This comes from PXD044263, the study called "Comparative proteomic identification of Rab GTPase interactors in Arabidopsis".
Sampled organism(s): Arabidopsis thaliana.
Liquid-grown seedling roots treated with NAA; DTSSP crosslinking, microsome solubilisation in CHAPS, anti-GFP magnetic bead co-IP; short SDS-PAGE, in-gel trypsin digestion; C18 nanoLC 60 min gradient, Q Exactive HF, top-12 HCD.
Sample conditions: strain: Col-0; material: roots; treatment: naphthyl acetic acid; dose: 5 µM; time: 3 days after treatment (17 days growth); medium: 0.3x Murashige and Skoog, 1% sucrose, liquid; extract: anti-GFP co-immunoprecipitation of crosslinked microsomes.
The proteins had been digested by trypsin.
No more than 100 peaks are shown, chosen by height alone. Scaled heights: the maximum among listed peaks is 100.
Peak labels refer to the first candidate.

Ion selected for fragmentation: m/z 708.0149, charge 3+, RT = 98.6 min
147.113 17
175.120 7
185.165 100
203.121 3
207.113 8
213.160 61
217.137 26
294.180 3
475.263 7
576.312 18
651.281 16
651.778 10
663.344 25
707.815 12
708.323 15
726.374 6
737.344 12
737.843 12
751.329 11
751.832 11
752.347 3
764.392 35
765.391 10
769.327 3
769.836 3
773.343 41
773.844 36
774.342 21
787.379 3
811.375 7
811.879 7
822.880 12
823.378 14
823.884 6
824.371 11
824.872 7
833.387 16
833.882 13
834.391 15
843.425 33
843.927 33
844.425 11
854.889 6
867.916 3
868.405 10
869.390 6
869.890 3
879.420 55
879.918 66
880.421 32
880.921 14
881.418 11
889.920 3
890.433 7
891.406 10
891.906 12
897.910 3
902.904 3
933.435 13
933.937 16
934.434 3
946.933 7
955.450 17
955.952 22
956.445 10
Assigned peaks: no ion series assigned
Match: unknown
Observed mass: 2121.023 Da